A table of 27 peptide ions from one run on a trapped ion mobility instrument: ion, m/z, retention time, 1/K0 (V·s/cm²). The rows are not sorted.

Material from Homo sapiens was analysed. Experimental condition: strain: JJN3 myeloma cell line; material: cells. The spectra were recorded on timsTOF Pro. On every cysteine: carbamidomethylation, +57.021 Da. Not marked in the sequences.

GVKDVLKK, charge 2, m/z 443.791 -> 1/K0 0.794, RT 43.0 min
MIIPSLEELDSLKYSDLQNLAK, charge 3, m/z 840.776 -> 1/K0 0.972, RT 107.2 min
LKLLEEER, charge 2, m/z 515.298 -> 1/K0 0.868, RT 45.0 min
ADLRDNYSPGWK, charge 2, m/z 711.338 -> 1/K0 0.981, RT 53.0 min
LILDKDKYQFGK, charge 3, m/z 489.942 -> 1/K0 0.782, RT 55.3 min
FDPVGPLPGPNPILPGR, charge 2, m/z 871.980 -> 1/K0 1.075, RT 94.9 min
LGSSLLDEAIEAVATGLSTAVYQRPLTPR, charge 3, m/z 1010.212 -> 1/K0 1.201, RT 118.8 min
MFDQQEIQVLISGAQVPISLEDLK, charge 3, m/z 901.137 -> 1/K0 1.130, RT 113.9 min
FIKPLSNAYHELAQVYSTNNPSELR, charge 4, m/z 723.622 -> 1/K0 0.971, RT 93.4 min
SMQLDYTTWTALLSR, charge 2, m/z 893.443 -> 1/K0 1.107, RT 106.8 min
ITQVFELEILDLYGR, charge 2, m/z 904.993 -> 1/K0 1.119, RT 110.0 min
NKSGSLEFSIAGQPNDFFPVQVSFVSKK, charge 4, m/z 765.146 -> 1/K0 0.965, RT 99.8 min
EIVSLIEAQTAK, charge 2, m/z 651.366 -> 1/K0 0.937, RT 75.2 min
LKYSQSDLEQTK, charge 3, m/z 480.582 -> 1/K0 0.754, RT 40.8 min
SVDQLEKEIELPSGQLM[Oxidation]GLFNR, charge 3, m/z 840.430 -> 1/K0 0.950, RT 102.6 min
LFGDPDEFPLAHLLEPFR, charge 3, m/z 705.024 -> 1/K0 0.923, RT 114.1 min
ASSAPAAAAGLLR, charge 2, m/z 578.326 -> 1/K0 0.889, RT 59.9 min
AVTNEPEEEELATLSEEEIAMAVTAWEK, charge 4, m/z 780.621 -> 1/K0 0.989, RT 118.1 min
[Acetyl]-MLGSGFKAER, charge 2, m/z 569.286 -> 1/K0 0.918, RT 63.0 min
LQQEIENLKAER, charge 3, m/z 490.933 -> 1/K0 0.794, RT 47.1 min
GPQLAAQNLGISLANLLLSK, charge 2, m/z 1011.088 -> 1/K0 1.207, RT 113.5 min
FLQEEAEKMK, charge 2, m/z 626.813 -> 1/K0 0.943, RT 45.7 min
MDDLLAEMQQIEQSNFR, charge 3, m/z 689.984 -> 1/K0 0.910, RT 108.6 min
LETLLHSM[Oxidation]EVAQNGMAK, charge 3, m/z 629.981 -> 1/K0 0.873, RT 45.6 min
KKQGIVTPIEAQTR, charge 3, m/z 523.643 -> 1/K0 0.766, RT 38.0 min
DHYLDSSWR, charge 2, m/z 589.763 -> 1/K0 0.882, RT 52.4 min
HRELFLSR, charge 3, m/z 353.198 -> 1/K0 0.720, RT 36.7 min